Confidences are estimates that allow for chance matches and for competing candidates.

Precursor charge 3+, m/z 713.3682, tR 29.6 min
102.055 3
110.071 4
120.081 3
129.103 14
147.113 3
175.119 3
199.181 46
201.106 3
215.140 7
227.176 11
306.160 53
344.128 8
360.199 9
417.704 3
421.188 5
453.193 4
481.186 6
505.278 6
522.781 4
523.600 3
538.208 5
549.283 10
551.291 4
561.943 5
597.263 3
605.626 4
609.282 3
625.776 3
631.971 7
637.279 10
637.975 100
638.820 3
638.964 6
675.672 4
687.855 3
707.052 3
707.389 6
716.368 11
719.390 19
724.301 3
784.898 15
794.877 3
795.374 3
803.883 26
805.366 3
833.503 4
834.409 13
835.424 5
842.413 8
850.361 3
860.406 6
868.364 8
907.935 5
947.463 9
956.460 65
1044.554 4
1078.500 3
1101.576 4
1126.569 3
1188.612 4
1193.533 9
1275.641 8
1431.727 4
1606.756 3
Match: IIPMDHGVSSGPLDGIKDMR (possible, 50%); alternatively IIPMDHGVSSGPLDGLKDMR (possible, 50%)
Mass alone cannot separate the I and L versions.
Peaks accounted for for the first candidate: y1 at 175.119, y2 at 306.160, y3 at 421.188, y4 at 549.283, y6 at 719.390, y6 2+ at 360.199, y7 at 834.409, y9 at 1044.554, y9 2+ at 522.781, y10 at 1101.576, y10 2+ at 551.291, y11 at 1188.612, y12 at 1275.641, y13 2+ at 687.855, y14 at 1431.727, y14 2+ at 716.368, y15 2+ at 784.898, y16 2+ at 842.413, y17 2+ at 907.935, y17 3+ at 605.626, y18 2+ at 956.460, y18 3+ at 637.975, y19 3+ at 675.672, b2 at 227.176, a2 at 199.181, PMD internal at 344.128, PMDH internal at 481.186, PMDHG internal at 538.208, PMDHGV internal at 637.279, imm H at 110.071

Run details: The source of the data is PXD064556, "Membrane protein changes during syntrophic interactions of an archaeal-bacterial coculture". The study covers Nitratidesulfovibrio vulgaris str. Hildenborough and Methanococcus maripaludis S2. The sample: treatment: monoculture; material: whole cells; medium: CCMA medium, anaerobic, 37 °C; time: stationary phase. Proteins were digested with trypsin. The measurements used Orbitrap Exploris 480 as the mass spectrometer and HCD for fragmentation.